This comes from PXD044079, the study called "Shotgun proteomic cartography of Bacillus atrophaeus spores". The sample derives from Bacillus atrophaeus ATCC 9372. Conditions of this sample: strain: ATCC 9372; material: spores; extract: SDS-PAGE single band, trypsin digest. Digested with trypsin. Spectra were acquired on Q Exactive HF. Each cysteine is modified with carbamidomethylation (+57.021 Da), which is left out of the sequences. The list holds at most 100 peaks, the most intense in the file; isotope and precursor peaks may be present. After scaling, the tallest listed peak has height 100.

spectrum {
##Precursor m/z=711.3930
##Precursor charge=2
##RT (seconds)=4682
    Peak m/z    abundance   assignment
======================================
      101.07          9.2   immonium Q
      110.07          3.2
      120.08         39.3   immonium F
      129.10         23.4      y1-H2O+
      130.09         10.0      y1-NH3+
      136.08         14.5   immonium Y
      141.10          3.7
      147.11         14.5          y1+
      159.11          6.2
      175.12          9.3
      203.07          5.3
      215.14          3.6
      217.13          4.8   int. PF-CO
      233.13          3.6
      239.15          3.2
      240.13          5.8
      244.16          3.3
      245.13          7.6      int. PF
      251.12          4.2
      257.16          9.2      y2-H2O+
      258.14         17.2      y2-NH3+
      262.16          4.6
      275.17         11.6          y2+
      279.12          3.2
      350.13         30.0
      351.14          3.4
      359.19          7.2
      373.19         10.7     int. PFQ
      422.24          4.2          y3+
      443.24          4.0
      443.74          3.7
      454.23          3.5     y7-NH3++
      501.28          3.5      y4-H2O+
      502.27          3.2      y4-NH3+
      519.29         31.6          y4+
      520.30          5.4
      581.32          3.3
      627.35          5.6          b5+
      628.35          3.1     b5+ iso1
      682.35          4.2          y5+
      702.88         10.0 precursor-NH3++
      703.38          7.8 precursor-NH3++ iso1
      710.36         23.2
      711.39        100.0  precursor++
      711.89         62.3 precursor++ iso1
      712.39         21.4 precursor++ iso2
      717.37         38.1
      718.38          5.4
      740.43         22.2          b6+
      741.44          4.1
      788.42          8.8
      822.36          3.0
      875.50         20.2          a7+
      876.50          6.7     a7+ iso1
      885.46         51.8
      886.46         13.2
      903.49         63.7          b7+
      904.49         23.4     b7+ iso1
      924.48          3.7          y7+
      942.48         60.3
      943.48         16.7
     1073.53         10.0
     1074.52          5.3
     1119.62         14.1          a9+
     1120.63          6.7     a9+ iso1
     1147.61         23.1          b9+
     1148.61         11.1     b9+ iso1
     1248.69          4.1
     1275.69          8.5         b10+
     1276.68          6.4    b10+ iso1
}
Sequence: LREVELYPFQK [very high]
Modified residues: none
Elemental formula: C67H104N16O18
Monoisotopic mass: 1420.7715 Da
Mass error: -0.0 ppm
Share of listed intensity explained: 64%
Organism: Bacillus atrophaeus
Measured neutral mass: 1420.771 Da
Order taken from the database: L1-V4
Probably co-isolated: SDFMGPAPMSQVR (2+), giving y1+ 175.12, b2+ 203.07, b3+ 350.13, y6+ 717.37, y8+ 885.46, y9+ 942.48, y10+ 1073.53